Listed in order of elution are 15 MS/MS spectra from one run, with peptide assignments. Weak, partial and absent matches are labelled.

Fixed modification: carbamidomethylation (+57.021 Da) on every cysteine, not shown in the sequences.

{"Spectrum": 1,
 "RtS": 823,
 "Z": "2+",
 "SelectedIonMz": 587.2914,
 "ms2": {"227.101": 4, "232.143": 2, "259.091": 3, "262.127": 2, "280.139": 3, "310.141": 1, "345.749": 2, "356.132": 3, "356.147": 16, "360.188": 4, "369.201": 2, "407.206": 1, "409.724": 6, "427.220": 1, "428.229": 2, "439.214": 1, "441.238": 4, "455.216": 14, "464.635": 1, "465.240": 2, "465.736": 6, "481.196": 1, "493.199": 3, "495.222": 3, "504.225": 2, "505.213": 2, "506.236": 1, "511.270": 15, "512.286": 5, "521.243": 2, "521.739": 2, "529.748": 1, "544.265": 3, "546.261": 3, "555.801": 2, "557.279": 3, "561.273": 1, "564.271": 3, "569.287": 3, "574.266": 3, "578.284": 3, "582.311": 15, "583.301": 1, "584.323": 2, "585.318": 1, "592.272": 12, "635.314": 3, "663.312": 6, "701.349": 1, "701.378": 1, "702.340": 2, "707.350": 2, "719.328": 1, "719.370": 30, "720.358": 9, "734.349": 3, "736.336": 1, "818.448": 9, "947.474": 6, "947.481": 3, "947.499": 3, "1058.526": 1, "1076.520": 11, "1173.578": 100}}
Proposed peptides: no reliable match
Precursor neutral mass: 1172.568 Da

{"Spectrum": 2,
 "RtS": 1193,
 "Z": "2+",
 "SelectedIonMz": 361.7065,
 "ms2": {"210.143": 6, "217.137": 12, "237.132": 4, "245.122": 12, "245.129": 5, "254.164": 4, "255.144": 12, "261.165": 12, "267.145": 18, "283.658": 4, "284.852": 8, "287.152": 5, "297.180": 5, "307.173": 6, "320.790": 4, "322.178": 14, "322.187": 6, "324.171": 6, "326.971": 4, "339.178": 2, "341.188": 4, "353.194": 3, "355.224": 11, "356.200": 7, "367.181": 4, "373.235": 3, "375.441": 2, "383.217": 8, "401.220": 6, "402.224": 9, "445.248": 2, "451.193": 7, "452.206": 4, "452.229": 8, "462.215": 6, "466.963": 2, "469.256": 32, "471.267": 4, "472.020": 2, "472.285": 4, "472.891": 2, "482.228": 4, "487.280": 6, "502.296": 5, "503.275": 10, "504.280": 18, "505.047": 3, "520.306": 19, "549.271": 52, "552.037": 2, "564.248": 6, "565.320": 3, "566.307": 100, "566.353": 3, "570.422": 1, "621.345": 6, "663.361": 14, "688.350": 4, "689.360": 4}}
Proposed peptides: not identified
Precursor neutral mass: 721.398 Da

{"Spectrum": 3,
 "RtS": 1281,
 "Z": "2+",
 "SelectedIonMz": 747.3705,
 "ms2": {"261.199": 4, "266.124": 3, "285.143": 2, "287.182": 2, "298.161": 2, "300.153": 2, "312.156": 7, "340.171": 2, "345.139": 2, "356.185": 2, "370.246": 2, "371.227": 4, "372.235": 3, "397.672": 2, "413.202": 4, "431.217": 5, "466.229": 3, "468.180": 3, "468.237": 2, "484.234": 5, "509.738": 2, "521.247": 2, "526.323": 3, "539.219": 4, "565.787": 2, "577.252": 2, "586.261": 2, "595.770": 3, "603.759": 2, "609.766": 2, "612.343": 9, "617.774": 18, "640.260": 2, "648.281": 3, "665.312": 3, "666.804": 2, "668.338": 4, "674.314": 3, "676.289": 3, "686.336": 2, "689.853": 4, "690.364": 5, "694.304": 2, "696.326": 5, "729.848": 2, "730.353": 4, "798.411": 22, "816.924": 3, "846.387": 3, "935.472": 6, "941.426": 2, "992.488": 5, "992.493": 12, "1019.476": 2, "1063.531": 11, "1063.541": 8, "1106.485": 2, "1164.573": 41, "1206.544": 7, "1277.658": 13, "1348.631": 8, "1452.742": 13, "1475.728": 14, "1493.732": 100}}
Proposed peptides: unknown
Precursor neutral mass: 1492.726 Da

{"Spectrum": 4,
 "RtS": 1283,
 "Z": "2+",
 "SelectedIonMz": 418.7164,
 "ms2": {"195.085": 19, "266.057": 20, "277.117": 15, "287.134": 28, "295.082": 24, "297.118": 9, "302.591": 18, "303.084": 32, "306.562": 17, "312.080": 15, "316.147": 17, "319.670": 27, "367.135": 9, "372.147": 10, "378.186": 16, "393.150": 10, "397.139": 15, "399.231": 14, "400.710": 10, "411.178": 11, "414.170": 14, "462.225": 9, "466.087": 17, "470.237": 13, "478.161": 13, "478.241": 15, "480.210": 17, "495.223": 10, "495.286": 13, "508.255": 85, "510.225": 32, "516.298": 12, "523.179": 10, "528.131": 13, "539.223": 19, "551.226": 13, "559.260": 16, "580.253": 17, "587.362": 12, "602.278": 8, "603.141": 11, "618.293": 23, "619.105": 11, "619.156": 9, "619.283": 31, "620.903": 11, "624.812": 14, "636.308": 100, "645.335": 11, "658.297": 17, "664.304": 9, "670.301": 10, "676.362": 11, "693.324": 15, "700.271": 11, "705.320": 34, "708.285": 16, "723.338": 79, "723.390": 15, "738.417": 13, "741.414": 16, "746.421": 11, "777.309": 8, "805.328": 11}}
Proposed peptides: no confident match
Precursor neutral mass: 835.418 Da

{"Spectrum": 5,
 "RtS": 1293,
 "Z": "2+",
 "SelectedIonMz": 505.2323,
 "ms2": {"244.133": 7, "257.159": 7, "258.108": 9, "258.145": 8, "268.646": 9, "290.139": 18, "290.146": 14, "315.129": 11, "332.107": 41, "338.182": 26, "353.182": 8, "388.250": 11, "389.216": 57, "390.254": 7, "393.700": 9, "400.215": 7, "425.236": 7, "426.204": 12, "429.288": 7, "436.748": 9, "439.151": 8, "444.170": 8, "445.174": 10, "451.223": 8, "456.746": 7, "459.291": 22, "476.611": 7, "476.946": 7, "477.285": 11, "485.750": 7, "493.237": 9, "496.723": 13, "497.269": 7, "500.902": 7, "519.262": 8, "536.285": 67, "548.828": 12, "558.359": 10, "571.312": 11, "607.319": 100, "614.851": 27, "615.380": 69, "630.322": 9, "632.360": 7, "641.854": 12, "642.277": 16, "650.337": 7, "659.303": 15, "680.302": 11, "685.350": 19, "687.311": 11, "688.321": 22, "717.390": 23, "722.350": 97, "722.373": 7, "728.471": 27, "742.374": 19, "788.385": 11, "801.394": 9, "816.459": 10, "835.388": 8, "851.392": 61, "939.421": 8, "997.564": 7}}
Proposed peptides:
- ASEDAFVDR, highly likely, 95%
Mods: none | Molecular formula: C42H64N12O17 | Monoisotopic mass: 1008.4512 Da | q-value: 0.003 | From protein: N-formylglutamate deformylase (CCNA_00780, A0A0H3C4L3) | Precursor neutral mass: 1008.450 Da | Residues whose order the peaks leave open: A1-S2, D8-R9
Annotation:
mz,ion
268.65,y4++
290.15,y2
389.22,y3
426.20,y7++
496.72,precursor-NH3++
519.26,y4-NH3
536.29,y4
607.32,y5
722.35,y6
851.39,y7
Further peaks fit a co-eluting peptide: SKADQEKLGVALQK [z=3] - y4 459.29, y5 558.36, b6 659.30, y7 728.47

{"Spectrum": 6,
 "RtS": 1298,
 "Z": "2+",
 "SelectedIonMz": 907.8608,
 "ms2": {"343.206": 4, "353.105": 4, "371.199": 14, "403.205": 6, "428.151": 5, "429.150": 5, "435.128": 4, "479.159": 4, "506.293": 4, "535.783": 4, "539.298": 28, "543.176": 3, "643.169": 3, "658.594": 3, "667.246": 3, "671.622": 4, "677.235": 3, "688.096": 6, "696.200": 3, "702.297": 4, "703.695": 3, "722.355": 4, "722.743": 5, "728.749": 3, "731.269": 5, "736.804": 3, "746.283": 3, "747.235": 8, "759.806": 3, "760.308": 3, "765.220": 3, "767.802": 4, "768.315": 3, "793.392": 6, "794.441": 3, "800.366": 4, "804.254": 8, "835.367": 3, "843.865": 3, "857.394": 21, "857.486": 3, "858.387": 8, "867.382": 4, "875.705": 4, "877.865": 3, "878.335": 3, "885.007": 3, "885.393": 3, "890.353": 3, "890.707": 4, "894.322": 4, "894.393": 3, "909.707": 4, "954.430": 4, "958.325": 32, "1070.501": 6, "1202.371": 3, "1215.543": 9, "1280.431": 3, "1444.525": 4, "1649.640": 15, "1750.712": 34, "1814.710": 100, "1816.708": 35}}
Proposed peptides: unassigned
Precursor neutral mass: 1813.707 Da

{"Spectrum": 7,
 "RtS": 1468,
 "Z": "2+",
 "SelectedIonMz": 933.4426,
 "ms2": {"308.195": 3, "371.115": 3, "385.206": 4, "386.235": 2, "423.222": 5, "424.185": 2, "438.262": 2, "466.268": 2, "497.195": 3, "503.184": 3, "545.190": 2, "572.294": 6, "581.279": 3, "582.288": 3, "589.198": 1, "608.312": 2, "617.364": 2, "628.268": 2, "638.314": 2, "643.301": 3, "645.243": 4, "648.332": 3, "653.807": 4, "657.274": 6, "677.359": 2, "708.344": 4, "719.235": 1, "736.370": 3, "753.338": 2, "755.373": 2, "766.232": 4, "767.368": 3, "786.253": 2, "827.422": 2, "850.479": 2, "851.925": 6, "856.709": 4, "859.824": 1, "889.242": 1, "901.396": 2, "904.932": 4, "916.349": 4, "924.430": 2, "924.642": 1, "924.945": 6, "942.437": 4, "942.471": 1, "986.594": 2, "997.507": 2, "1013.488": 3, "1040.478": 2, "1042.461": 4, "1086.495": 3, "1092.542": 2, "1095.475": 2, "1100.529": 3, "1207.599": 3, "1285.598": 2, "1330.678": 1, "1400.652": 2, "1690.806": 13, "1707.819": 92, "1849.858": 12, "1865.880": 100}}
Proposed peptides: no reliable match
Precursor neutral mass: 1864.871 Da

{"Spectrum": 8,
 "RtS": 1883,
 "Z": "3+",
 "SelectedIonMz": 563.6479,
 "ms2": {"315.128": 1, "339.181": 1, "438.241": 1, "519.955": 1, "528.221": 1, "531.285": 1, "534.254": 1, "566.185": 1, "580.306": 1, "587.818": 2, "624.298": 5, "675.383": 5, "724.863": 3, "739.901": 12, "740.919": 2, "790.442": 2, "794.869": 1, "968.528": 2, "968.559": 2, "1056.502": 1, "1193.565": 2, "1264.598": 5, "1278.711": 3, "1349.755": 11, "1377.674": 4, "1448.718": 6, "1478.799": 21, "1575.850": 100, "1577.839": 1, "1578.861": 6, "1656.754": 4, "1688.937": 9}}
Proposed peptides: unknown
Precursor neutral mass: 1687.922 Da
Some peaks fit a peptide that may have been co-isolated: NEAIAHFDGIGEQYK [z=3] - b3 315.13, y5 624.30, y9 1056.50, y10 1193.57, y11 1264.60, y12 1377.67, y13 1448.72

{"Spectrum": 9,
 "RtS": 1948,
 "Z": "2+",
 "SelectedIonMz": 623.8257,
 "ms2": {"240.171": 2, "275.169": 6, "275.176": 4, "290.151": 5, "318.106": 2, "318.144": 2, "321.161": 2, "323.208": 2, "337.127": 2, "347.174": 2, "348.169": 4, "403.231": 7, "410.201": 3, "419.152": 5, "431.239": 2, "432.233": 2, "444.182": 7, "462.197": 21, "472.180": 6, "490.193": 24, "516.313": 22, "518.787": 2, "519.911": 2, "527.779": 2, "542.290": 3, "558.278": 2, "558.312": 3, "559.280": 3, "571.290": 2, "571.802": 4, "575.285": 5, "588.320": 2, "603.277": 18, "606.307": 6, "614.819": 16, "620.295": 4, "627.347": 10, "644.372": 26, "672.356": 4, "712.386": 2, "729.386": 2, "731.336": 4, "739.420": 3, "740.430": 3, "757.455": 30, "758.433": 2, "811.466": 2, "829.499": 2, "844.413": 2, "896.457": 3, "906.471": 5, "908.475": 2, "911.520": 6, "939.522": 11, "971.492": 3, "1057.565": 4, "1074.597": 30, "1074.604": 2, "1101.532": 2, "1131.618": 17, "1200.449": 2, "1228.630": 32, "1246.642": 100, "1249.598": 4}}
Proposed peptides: no peptide assigned
Precursor neutral mass: 1245.637 Da

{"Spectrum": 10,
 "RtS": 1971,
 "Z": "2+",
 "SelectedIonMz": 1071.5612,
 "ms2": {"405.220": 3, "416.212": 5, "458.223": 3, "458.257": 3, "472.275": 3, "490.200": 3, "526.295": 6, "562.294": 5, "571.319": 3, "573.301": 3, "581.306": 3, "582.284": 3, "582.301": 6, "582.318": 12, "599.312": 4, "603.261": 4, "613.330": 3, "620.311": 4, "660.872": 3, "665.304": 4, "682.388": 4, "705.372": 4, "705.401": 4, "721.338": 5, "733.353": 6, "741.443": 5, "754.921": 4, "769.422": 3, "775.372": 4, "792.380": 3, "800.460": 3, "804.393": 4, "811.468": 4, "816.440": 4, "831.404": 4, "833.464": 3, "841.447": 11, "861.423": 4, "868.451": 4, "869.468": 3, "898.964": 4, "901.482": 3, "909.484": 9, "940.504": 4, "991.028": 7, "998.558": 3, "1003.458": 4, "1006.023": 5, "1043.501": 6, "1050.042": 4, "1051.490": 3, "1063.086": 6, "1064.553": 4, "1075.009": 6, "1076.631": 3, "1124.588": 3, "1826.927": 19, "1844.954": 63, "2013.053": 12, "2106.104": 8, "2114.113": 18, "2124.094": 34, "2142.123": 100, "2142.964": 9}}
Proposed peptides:
- SPLYAINGIPQSTPIRDGSR, less likely, 35%
Precursor neutral mass: 2141.108 Da
Annotation:
mz,ion
816.44,b8
841.45,y16++
901.48,y8
1826.93,y17-H2O
1844.95,y17
2142.12,precursor

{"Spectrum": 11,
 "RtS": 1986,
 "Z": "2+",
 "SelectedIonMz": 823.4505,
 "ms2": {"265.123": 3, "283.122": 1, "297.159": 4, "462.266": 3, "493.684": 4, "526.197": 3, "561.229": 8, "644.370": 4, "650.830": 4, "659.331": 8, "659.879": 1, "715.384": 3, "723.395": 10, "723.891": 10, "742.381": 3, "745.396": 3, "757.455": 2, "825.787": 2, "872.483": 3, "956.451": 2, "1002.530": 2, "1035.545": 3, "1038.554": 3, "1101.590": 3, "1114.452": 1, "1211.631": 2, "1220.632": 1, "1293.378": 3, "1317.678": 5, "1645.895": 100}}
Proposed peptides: no reliable match
Precursor neutral mass: 1644.886 Da

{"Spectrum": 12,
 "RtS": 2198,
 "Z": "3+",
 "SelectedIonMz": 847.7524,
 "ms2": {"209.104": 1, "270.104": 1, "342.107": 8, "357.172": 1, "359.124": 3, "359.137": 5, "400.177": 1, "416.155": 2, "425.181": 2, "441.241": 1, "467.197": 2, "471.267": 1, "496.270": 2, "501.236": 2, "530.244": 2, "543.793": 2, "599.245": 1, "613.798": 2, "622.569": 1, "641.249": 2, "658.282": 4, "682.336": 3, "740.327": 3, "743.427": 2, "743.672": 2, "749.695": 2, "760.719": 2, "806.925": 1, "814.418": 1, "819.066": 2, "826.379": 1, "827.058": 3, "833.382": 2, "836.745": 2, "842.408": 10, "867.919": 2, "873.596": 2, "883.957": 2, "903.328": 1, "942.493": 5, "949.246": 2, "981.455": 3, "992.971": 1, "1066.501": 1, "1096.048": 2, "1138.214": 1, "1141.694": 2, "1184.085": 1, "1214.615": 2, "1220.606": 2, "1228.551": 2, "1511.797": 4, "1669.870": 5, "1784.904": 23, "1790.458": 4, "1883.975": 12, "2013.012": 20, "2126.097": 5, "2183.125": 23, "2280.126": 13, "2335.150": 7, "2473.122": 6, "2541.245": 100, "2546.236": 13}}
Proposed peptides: unassigned
Precursor neutral mass: 2540.235 Da

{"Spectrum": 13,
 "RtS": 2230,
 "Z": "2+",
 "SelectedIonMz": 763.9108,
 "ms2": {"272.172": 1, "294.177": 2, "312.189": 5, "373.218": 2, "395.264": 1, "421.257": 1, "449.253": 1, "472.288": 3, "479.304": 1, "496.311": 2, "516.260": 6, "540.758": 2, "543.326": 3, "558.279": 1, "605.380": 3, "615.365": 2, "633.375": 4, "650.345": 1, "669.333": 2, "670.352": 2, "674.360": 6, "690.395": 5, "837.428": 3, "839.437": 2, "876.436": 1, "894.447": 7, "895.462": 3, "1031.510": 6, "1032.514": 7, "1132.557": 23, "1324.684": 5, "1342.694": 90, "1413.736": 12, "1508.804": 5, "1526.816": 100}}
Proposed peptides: unknown
Precursor neutral mass: 1525.807 Da

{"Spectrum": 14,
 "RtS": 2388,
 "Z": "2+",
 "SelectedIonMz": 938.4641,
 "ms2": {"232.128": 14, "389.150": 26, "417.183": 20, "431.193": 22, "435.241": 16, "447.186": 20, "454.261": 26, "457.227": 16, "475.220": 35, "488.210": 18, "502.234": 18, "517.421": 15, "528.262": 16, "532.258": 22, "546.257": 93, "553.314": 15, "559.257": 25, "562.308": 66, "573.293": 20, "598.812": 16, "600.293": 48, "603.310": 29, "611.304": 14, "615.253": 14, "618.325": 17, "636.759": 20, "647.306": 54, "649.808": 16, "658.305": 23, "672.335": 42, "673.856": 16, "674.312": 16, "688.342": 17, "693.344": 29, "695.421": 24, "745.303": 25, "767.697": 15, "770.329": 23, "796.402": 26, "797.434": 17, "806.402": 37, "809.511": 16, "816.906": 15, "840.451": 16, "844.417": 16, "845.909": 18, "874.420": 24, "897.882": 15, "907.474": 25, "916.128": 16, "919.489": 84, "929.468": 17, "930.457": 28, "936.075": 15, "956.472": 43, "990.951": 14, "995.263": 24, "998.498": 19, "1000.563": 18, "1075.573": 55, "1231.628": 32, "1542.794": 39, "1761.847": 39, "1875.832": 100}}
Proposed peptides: no peptide assigned
Precursor neutral mass: 1874.914 Da
Some peaks fit a peptide that may have been co-isolated: IAVDMAAEGVISTSEAVGR [z=2] - y6 618.33, b7 672.34, y8 806.40, y9 919.49, y11 1075.57

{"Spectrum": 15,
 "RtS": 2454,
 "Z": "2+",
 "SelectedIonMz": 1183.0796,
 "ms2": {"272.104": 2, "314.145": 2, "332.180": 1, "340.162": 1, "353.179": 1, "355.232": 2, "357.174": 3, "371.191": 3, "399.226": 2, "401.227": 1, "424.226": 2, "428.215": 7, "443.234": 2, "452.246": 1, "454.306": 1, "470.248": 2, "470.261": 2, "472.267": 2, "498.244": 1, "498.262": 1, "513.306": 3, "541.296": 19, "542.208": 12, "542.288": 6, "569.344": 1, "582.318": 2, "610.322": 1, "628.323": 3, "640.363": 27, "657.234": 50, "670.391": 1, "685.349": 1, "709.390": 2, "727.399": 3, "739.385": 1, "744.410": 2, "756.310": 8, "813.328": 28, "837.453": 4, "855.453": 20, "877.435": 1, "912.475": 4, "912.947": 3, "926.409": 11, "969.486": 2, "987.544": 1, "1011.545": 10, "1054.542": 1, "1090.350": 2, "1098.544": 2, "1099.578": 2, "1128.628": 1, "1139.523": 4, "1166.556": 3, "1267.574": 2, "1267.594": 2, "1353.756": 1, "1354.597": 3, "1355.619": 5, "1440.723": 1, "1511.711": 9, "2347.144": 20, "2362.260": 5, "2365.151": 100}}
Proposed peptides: unassigned
Precursor neutral mass: 2364.145 Da

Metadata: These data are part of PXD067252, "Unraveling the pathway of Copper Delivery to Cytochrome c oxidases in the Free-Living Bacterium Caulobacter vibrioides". Origin (species): Caulobacter vibrioides NA1000. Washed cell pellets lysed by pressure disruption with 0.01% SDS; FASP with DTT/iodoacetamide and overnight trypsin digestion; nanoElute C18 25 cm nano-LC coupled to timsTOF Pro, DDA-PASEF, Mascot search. Sample conditions: strain: NA1000; material: whole cells. Protein cleavage by trypsin. Measurements were performed with timsTOF Pro as the instrument.